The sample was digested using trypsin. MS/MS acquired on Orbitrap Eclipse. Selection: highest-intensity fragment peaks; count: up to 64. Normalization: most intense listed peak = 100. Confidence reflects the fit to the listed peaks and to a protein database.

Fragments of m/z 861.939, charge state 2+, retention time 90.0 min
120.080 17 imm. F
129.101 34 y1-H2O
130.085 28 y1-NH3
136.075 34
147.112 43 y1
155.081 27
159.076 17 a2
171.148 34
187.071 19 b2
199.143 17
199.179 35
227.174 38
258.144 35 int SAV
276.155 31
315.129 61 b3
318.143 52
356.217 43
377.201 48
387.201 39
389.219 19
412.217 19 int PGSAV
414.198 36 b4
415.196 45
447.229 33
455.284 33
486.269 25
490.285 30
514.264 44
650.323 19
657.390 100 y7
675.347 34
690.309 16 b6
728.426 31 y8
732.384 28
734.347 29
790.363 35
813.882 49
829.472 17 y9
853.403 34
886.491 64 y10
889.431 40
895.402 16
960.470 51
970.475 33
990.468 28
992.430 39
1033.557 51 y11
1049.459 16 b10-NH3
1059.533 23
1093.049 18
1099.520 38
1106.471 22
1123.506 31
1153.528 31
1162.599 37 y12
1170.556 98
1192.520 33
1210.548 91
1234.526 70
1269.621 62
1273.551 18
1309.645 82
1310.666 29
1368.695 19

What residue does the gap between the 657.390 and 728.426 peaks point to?
Between the peaks lies a gap of 71.036, matching alanine (A), for which the residue mass is 71.037.

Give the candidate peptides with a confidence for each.
DAQVFEFGTAPGSAVVK
Estimated probability: 0.99
Likely also present: LLEVVAESDEHLLEK, charge 2, m/z 862.46; its peaks: b2 227.17, y2 276.16, b3 356.22, b4 455.28, y8 970.48, y9 1099.52, y10 1170.56, y11 1269.62, y12 1368.70